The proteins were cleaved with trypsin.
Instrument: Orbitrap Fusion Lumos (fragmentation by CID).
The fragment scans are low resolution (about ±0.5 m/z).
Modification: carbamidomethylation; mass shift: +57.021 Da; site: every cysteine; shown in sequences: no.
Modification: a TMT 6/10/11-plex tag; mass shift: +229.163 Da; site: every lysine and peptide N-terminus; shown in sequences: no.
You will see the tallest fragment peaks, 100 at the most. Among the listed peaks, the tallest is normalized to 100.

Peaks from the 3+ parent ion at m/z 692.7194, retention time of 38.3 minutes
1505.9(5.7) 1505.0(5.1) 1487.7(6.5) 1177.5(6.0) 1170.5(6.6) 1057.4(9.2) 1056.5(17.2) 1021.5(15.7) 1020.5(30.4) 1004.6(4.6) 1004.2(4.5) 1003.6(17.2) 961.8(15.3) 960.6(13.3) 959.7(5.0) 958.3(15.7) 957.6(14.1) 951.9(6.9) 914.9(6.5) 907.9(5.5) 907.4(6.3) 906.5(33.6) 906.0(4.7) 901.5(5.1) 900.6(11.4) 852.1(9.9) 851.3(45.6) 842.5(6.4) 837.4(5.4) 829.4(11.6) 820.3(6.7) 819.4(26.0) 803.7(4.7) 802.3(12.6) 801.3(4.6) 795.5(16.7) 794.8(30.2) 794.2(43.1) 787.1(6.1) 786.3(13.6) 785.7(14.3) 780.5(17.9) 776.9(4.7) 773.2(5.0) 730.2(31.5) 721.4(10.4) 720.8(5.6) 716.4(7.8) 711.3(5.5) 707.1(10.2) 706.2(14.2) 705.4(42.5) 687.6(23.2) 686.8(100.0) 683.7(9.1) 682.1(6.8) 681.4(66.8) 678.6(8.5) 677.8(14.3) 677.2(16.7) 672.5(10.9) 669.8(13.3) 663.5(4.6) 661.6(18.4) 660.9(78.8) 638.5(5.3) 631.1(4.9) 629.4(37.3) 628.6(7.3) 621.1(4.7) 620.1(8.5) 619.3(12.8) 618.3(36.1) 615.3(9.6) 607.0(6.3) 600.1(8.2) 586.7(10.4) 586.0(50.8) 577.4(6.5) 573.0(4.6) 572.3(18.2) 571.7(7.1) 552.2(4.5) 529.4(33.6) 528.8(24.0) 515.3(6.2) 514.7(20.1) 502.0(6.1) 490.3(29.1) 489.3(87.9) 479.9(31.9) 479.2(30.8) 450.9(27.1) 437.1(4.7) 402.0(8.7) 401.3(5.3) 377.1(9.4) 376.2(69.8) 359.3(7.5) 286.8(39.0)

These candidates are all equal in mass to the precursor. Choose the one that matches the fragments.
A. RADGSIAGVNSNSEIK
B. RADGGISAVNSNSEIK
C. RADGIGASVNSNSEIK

Chosen: A (RADGSIAGVNSNSEIK). In terms of matched b and y ions, the counts are 25 for A, 21 for B and 21 for C.

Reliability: firm
Explained peaks:
489.3,y2
376.2,y1
586.0,b10 2+
851.3,b15 2+
794.2,b14 2+
705.4,y4
286.8,b3 2+
629.4,b11 2+
618.3,y3
906.5,y6
730.2,b13 2+
479.2,b8 2+
1020.5,y7
490.3,y2 isotope
450.9,b7 2+
819.4,y5
528.8,b9 2+
572.3,b3
1003.6,y7-NH3
1056.5,b9
1021.5,y7 isotope
677.8,b12-NH3 2+ or b12-H2O 2+
957.6,b8
619.3,y3 isotope
802.3,y5-NH3 or y14-NH3 2+
829.4,b6
900.6,b7
615.3,y10-H2O 2+
377.1,y1 isotope
1057.4,b9 isotope
716.4,b5
820.3,y5 isotope
1170.5,b10
907.4,y6 isotope
720.8,b13-H2O 2+
901.5,b7 isotope